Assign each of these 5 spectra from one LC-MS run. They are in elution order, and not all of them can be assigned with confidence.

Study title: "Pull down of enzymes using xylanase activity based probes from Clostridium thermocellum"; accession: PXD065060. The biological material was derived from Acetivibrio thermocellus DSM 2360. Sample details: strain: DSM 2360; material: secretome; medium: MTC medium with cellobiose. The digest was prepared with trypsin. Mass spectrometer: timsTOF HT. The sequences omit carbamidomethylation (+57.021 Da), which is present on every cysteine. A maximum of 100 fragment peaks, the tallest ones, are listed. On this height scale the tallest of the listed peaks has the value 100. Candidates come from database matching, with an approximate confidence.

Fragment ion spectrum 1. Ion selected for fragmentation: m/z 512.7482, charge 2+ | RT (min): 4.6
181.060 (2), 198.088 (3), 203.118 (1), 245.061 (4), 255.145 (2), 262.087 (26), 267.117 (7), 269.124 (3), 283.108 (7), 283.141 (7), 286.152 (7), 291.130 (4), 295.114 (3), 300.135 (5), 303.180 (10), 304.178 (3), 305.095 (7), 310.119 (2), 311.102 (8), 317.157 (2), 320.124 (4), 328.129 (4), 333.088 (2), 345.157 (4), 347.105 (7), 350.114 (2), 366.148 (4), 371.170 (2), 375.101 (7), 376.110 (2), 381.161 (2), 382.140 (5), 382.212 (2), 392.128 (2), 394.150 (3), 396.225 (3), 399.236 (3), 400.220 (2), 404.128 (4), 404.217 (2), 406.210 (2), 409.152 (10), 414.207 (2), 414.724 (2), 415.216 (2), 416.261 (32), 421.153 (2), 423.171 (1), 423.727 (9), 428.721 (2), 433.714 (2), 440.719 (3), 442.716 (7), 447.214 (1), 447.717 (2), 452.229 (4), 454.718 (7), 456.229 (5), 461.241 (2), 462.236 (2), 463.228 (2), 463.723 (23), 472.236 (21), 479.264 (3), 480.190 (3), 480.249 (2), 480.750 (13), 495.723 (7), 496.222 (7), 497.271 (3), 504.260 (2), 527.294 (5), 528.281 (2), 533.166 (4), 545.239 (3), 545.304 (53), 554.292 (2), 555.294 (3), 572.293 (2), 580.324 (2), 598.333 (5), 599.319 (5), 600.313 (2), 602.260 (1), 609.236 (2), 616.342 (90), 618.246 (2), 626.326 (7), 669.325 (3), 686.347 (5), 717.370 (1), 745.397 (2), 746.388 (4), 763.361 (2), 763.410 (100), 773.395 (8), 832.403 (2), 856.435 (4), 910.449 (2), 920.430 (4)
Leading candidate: NM(ox)FAEIQR [very high]
Calculated mass: 1023.4808 Da
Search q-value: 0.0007
Observed mass: 1023.482 Da
Fragment annotation:
ion	m/z
b2-CH4SO+	198.088
b2-NH3+	245.061
b2+	262.087
int. M(ox)F-CO	267.117
y2-NH3+	286.152
int. M(ox)F	295.114
y2+	303.180
b3-CH4SO+	345.157
int. M(ox)FA	366.148
a3+	381.161
y6++	382.212
b3-NH3+	392.128
y3-NH3+	399.236
b3+	409.152
y3+	416.261
y7-NH3++	447.214
int. FAEI	461.241
b4+	480.190
precursor-CH4SO++	480.750
y4-H2O+	527.294
y4-NH3+	528.281
b5-CH4SO+	545.239
y4+	545.304
y5-H2O+	598.333
y5-NH3+	599.319
b5+	609.236
y5+	616.342
y6-H2O+	745.397
y6-NH3+	746.388
y6+	763.410
y7+	910.449

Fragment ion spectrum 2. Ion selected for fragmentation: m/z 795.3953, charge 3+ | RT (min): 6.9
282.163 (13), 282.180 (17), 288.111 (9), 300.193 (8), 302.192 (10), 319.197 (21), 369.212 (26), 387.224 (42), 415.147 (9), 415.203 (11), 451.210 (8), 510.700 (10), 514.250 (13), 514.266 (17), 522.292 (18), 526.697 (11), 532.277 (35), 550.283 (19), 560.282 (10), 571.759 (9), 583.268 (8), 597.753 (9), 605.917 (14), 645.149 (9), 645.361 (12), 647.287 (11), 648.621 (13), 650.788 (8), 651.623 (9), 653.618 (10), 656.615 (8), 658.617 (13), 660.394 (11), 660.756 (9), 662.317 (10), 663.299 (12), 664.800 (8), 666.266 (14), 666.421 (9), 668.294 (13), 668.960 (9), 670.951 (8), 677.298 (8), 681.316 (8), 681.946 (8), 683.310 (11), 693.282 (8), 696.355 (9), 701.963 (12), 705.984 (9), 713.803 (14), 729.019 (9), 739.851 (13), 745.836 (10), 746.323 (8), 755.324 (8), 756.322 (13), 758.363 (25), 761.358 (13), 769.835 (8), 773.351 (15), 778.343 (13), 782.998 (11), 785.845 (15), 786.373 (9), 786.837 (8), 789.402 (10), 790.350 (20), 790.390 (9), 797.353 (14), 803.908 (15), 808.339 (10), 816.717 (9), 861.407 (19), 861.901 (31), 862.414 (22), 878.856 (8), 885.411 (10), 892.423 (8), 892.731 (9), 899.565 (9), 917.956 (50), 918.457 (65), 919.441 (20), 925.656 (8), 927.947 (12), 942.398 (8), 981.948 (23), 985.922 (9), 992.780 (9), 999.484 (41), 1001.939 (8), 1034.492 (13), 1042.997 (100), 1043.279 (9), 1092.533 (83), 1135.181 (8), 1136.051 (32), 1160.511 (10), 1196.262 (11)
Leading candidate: LSVSYLDSETEEENKEVIATK [high]
Calculated mass: 2383.1642 Da
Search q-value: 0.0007
Observed mass: 2383.164 Da
Fragment annotation:
ion	m/z
b3-H2O+	282.180
b3+	300.193
y3+	319.197
b4-H2O+	369.212
b4+	387.224
a5+	522.292
b5-H2O+	532.277
b5+	550.283
b6-H2O+	645.361
y6+	660.394
precursor-H2O+++	789.402
y15++	861.407
y15++ 13C	861.901
y16++	917.956
y16++ 13C	918.457
y17++	999.484
y18-NH3++	1034.492
y18++	1042.997
y19++	1092.533
y20++	1136.051

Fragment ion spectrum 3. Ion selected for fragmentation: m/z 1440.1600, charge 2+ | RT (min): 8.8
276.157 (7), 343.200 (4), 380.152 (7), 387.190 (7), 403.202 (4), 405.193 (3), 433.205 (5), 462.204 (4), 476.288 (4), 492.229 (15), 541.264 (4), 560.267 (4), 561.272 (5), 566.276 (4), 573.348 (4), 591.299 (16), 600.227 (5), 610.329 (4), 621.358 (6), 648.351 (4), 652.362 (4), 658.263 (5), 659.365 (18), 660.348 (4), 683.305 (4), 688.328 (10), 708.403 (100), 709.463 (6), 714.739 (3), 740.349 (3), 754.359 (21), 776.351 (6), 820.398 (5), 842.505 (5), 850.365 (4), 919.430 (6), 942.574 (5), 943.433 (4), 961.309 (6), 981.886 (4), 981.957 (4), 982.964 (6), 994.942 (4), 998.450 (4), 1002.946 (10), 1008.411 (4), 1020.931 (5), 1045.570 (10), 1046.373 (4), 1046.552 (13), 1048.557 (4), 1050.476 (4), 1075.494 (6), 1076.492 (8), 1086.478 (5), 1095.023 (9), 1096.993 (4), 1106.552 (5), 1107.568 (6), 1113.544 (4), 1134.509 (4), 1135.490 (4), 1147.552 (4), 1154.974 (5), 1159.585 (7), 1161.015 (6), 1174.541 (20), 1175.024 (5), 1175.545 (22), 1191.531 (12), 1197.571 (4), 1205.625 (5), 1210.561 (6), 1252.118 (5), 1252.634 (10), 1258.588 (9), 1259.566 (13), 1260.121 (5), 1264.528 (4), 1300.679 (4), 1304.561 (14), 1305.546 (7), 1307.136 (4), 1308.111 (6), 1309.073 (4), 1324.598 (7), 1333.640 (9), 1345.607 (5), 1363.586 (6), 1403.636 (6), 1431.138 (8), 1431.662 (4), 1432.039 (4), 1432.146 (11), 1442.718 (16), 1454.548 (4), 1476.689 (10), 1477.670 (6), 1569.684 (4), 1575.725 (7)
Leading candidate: FSEPVQSSSDAEVLVNDGTYYVSEEK [very high]
Calculated mass: 2878.3032 Da
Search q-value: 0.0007
Observed mass: 2878.305 Da
Fragment annotation:
ion	m/z
y2+	276.157
y3-H2O+	387.190
y3+	405.193
y4+	492.229
b5+	560.267
y5+	591.299
b6+	688.328
y6+	754.359
y9+	1075.494
y9+ 13C	1076.492
b11+	1135.490
y23++	1258.588
b12+	1264.528
y11+	1304.561
b13-H2O+	1345.607
b13+	1363.586
y12+	1403.636
precursor-H2O++	1431.138
precursor-NH3++	1431.662
b14+	1476.689
b15+	1575.725

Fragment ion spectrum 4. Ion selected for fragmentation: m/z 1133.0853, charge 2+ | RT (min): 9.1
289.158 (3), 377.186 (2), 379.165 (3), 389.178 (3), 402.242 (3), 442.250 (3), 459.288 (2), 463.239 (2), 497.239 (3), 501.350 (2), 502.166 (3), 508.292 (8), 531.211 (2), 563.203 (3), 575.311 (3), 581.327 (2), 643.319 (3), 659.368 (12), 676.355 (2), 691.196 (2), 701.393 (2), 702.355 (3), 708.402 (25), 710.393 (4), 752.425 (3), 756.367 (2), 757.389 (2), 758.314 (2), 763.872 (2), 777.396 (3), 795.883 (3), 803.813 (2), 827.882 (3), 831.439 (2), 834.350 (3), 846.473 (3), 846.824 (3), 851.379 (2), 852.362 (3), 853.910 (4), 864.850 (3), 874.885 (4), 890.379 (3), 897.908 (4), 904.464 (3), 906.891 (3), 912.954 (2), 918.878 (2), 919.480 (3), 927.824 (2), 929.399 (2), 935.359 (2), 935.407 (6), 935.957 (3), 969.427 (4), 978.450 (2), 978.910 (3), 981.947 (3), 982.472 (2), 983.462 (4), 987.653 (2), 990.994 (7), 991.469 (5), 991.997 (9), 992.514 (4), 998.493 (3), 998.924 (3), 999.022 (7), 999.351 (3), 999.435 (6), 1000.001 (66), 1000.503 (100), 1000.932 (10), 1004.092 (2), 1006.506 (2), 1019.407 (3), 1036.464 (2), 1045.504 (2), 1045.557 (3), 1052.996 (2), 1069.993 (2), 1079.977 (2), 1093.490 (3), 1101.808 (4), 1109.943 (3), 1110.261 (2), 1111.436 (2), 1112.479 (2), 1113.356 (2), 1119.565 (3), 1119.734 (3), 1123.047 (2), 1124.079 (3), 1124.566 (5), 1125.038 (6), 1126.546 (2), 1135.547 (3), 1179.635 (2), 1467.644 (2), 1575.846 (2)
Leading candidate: no confident match
Observed mass: 2264.156 Da

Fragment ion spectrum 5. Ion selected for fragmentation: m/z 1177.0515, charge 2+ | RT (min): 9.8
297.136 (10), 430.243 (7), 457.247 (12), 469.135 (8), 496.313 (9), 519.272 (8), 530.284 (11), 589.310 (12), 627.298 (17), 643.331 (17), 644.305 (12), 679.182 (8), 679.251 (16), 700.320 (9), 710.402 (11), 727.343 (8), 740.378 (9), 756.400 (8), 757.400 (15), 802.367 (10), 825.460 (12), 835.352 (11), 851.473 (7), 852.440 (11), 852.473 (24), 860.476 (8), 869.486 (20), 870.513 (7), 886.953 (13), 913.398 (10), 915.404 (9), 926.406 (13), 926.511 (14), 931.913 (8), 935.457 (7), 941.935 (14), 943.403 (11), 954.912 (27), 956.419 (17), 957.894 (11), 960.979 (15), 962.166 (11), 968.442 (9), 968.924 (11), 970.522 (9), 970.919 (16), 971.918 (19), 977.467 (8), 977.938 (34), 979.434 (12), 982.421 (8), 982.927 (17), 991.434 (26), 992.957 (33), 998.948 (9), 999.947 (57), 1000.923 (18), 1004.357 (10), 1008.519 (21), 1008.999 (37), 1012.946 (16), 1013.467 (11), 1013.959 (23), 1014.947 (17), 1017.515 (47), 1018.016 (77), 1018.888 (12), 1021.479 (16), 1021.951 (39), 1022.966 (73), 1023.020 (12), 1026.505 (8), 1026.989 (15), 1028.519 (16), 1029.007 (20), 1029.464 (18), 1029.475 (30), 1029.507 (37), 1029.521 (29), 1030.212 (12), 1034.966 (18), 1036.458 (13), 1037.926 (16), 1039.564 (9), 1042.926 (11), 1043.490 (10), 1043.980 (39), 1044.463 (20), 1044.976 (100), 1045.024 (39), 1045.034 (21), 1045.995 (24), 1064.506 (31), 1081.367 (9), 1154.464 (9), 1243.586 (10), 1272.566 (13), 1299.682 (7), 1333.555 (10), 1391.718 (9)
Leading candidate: no confident match
Observed mass: 2352.088 Da